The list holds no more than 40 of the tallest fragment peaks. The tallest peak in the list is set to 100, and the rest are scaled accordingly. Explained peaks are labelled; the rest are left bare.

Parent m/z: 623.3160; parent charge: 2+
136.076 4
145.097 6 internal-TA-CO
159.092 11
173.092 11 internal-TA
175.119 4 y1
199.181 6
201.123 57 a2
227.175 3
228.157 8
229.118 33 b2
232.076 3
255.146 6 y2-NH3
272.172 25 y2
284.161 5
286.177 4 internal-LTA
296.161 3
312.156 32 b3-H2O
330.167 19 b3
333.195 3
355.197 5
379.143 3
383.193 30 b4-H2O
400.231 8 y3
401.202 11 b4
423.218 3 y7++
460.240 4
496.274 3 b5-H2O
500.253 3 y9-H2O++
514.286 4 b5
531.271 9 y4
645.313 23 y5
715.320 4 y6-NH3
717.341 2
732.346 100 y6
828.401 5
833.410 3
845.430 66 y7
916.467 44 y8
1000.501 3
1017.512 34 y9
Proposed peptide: DLTALSNMQPR (near certain, 99%)
PTMs: none
Chemical formula: C51H88N16O18S
Precursor mass error: -0.7 ppm
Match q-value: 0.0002
Observed mass: 1244.617 Da
Stretches of unproven order: D1-L2

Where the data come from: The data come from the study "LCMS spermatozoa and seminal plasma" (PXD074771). Source organism: Equus caballus. Sample details: material: spermatozoa (semen pellet). Peptides were generated by digestion with trypsin. Note that the data were acquired on Q Exactive HF with HCD fragmentation.